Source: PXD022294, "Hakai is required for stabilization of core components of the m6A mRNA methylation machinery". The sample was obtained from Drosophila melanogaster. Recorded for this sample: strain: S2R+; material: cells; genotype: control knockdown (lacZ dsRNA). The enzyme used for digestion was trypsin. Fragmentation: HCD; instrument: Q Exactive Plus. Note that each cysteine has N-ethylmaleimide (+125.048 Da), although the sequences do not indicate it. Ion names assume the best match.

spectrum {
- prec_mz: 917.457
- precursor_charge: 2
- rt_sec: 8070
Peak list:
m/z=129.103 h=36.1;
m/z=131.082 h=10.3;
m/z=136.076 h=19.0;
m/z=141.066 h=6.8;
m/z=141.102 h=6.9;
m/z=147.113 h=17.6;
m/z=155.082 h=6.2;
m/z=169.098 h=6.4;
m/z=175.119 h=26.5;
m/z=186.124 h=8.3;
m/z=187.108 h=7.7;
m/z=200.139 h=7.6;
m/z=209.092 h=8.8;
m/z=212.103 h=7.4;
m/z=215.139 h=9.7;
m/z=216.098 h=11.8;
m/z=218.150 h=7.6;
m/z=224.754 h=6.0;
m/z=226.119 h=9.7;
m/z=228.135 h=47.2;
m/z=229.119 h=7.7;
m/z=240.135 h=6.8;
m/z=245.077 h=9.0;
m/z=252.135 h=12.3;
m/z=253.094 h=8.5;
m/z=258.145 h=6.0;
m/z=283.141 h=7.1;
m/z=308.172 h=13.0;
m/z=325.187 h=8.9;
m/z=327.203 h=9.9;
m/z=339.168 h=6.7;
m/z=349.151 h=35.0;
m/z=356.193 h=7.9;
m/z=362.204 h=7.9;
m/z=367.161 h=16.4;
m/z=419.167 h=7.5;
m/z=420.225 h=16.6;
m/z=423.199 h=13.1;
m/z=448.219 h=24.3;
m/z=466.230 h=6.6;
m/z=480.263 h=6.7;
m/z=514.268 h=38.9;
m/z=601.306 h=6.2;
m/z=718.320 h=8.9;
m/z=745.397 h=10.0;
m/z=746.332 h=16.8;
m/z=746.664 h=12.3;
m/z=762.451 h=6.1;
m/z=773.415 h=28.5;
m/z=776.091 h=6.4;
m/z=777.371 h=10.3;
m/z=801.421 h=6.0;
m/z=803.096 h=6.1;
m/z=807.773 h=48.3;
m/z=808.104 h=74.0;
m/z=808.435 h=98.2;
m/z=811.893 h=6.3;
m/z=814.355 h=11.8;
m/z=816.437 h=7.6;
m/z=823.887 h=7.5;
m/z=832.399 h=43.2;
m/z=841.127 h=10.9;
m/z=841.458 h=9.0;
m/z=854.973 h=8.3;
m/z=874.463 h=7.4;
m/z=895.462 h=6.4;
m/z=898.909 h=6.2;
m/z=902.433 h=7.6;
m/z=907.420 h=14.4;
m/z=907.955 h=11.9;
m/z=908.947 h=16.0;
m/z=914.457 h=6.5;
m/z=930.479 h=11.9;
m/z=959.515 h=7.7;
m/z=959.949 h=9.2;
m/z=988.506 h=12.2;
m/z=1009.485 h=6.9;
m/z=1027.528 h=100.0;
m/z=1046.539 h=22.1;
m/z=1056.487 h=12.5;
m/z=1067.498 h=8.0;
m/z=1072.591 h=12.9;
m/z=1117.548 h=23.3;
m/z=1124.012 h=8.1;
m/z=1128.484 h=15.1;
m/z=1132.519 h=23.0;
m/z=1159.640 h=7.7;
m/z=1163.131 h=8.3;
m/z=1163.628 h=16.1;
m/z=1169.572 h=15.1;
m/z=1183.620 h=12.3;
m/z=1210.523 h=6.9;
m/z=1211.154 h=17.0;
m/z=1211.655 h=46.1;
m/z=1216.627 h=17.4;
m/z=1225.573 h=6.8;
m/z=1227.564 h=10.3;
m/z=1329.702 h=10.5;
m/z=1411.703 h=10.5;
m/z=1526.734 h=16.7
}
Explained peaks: 175.119: y(1); 814.355: y(5); 1056.487: y(7); 1169.572: y(8); 1411.703: y(10); 1526.734: y(11); 832.399: y(12)++; 308.172: b(3); 423.199: b(4); 823.887: y(12)-NH3++; 908.947: parent-NH3++; 136.076: imm Y
ID: AVHDNKLLECYFTR (prob. 90%)
Elemental formula: C82H124N22O24S | Calculated monoisotopic mass: 1832.8880 Da | Explained intensity: 13% | Protein match: HECT-type E3 ubiquitin transferase (HUWE1, X2JF73) | Position in protein: 4894-4907 | Species: Drosophila melanogaster | Order not fixed by the main ion series: A1-V2, N5-K6, L8-E9, C10-T13